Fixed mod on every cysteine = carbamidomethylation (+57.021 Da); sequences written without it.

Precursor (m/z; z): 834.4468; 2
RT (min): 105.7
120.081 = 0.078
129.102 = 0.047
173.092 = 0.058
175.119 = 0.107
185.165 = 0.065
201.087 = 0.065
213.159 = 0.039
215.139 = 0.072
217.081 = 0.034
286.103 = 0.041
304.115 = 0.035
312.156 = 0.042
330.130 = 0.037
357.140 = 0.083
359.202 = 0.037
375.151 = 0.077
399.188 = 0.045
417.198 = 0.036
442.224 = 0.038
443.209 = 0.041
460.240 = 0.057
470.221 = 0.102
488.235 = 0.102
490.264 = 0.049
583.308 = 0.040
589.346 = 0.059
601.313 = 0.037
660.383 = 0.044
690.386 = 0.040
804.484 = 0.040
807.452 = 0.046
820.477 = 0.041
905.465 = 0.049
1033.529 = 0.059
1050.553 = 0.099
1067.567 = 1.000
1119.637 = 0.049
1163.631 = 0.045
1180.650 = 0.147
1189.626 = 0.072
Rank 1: ASDTLLPYFAPFVAR - 0.99
Modifications: none; Calculated mass: 1666.8719 Da; Precursor error: +4.3 ppm; Share of listed intensity explained: 69%; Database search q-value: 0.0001; From protein: TonB-dependent receptor (MXAN_7331, Q1CVX9); Protein's organism: Myxococcus xanthus; Neutral mass: 1666.879 Da; Order taken from the database: A1-T4, P7-Y8, P11-A14
Fragment assignments: 175.119 (y1), 589.346 (y5), 660.383 (y6), 807.452 (y7), 1067.567 (y9), 1180.650 (y10), 375.151 (b4), 488.235 (b5), 601.313 (b6), 1163.631 (y10-NH3), 357.140 (b4-H2O), 470.221 (b5-H2O), 583.308 (b6-H2O), 460.240 (a5), 215.139 (internal-TL), 217.081 (internal-DT), 286.103 (internal-SDT-H2O), 304.115 (internal-SDT), 417.198 (internal-SDTL), 120.081 (immonium F)

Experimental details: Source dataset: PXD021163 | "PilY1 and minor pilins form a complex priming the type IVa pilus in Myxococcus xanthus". Organism of origin: Myxococcus xanthus DK 1622. Sample details: strain: DK1622 derivative. The enzyme used for digestion was trypsin. Source instrument: Q Exactive.